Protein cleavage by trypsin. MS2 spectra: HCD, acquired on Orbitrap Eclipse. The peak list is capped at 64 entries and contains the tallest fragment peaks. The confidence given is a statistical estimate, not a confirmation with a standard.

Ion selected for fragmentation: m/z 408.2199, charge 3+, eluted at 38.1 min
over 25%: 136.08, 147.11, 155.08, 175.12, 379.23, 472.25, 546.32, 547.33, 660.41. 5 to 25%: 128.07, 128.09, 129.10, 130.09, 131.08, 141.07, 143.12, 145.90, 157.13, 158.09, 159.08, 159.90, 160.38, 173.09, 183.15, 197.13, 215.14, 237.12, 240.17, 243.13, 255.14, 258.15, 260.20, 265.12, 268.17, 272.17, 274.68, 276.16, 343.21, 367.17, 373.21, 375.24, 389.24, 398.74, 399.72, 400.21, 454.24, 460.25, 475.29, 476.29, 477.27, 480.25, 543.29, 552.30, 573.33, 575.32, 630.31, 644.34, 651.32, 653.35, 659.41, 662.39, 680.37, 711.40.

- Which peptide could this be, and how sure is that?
  ATHGILSAEAPR - very high, 99%

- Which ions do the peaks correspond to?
  175.12 y1 +R, 272.17 y2 +P, 343.21 y3 +A, 472.25 y4 +E, 543.29 y5 +A, 630.31 y6 +S, 173.09 b2 +AT, 367.17 b4 +HG, 480.25 b5 +I, 680.37 b7 +LS, 158.09 y1-NH3, 255.14 y2-NH3, 454.24 y4-H2O, 155.08 b2-H2O